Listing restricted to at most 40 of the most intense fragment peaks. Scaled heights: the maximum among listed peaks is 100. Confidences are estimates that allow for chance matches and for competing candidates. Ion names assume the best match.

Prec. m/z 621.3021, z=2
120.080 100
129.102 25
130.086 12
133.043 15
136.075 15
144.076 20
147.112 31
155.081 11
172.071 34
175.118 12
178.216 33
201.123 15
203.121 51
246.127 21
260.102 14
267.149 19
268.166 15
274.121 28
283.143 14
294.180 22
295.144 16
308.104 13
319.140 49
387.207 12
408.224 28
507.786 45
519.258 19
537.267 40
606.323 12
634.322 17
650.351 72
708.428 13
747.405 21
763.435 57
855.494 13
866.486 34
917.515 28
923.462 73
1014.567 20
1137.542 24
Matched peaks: 147.112 y1 +K, 294.180 y2 +F, 408.224 y3 +N, 537.267 y4 +E, 650.351 y5 +I, 763.435 y6 +I, 923.462 y7 +C[+57.0215], 172.071 b2 +NG, 319.140 b3 +F, 129.102 y1-18, 130.086 y1-17, 519.258 y4-18, 144.076 a2, 246.127 int C[+57.0215]I-28, 274.121 int C[+57.0215]I, 308.104 int FC[+57.0215], 387.207 int C[+57.0215]II, 120.080 immonium F, 133.043 immonium C(cam)
Assignment: NGFC[+57.0215]IIENFK
Confidence: confident, 99%
Monoisotopic mass: 1240.5910 Da; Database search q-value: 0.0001; Protein's organism: Homo sapiens; Cleavage: one end was not made by the enzyme; Residues whose order the peaks leave open: N1-G2

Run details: The sample is from Homo sapiens. Recorded for this sample: material: retinal pigment epithelium, organelle-enriched fraction; clinical group: early AMD (Minnesota Grading System stage 2). The sample was digested using trypsin. Mass spectrometer: Orbitrap Fusion Lumos.